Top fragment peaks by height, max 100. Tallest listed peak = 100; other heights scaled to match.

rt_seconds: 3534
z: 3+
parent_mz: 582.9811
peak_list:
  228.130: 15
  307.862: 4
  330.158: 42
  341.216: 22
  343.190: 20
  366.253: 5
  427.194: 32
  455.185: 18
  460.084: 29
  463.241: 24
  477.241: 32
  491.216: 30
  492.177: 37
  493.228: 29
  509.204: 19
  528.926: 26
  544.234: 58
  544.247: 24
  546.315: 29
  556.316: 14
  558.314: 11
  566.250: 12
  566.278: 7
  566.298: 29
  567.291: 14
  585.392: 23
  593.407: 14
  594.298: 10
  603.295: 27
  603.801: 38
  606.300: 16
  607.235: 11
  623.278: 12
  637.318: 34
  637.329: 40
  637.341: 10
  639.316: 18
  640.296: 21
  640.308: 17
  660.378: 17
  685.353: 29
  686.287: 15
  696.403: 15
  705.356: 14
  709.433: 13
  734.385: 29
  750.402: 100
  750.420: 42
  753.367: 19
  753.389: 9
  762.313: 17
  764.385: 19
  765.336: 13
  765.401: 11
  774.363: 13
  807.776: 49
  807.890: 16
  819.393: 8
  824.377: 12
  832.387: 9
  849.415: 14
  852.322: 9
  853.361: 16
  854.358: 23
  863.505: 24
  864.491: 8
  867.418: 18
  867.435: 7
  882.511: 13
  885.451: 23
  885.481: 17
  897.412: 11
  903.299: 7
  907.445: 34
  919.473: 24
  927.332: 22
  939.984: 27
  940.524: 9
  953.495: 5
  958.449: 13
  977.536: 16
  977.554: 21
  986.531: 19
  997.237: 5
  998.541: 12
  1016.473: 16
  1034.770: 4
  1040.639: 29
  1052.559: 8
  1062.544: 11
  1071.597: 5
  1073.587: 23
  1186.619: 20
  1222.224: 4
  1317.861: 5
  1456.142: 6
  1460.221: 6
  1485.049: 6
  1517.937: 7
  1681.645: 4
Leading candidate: ETNQAILNIIAASNFK - 0.90
Modified residues: none
Calculated monoisotopic mass: 1745.9312 Da
Mass error: -5.6 ppm
Share of listed intensity explained: 19%
Cleavages seen: 6 of 15
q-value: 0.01
Protein: LL-diaminopimelate aminotransferase (NEF87_000606, A0ABY6HLD2)
Protein's organism: Candidatus Lokiarchaeum
Measured neutral mass: 1745.921 Da
Residues the ladder does not order: E1-A5, A12-K16
Fragment assignments:
  455.185 b4-H2O
  477.241 y4-H2O
  544.234 b5
  566.298 y5
  637.329 y6
  639.316 b6-H2O
  640.296 b6-NH3
  750.420 y7
  753.367 b7-NH3
  863.505 y8
  867.418 b8-NH3
  977.536 y9
  1073.587 y10-NH3

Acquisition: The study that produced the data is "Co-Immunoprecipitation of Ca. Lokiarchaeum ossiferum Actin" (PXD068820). The sample was taken from Candidatus Lokiarchaeum ossiferum. Experimental condition: material: formaldehyde-crosslinked cell lysate; treatment: anti-Lokiactin antibody pull-down; extract: immunoprecipitation, on-bead digest. The digestion used trypsin. MS instrument: timsTOF HT.